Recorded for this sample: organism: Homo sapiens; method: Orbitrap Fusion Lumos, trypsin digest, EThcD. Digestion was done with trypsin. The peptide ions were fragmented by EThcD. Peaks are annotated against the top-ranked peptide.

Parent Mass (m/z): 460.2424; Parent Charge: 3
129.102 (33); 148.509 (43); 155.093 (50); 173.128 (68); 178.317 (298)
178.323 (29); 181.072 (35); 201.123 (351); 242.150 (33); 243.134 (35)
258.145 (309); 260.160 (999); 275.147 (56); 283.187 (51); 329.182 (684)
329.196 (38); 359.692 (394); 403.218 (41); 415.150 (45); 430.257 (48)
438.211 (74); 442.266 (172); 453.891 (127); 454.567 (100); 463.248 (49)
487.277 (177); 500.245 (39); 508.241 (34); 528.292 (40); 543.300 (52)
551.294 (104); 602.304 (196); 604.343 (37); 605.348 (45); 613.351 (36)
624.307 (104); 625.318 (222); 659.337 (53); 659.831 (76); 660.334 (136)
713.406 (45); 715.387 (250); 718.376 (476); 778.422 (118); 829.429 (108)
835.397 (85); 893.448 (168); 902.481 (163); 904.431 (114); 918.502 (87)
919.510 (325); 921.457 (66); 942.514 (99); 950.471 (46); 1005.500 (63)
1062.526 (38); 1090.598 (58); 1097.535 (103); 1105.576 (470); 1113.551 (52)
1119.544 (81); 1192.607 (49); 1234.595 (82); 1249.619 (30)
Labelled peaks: {"y10": 1113.551, "z3": 275.147, "z4": 438.211, "z5": 551.294, "z7": 778.422, "z8": 893.448, "z9": 950.471, "z10": 1097.535, "z11": 1234.595, "b8 2+": 463.248, "c2": 283.187, "c3": 430.257, "c4": 487.277, "c5": 602.304, "c6": 715.387, "c7": 829.429, "c8": 942.514, "c9": 1105.576, "c10": 1192.607, "c11 2+": 625.318, "y1-H2O": 129.102, "precursor-NH3 3+": 454.567}
Suggested sequence: KHFGDLNLYSGK (0.99)
Modifications: none | Precursor error: +0.9 ppm | Observed mass: 1377.705 Da | Order not fixed by the main ion series: none